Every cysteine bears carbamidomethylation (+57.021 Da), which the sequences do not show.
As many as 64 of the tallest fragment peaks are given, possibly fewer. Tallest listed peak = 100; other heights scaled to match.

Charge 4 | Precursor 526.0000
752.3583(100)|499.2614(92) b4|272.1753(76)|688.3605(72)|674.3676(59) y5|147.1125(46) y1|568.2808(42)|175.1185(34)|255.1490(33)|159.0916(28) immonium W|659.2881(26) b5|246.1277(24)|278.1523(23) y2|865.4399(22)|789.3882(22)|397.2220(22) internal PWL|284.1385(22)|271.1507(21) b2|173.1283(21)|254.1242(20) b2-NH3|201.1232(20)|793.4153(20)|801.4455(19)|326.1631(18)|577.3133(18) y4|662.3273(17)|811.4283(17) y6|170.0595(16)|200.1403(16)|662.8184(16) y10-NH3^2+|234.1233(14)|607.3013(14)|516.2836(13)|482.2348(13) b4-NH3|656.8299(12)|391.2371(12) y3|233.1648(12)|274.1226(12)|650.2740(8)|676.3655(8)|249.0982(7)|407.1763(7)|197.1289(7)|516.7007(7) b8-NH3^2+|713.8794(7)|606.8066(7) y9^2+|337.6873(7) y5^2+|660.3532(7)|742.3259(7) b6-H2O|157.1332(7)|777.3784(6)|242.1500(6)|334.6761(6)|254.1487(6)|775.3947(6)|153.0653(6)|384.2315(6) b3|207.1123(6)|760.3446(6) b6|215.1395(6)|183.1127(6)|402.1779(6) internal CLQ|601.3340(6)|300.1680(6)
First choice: NRLDCTQ(deam)CLQHPWLMK (55%) or NRLDCTQCLQ(deam)HPWLMK (40%)
Observed mass: 2099.971 Da

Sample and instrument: The biological material was derived from Homo sapiens. Digestion of the proteins employed trypsin. Note that fragmentation was by HCD.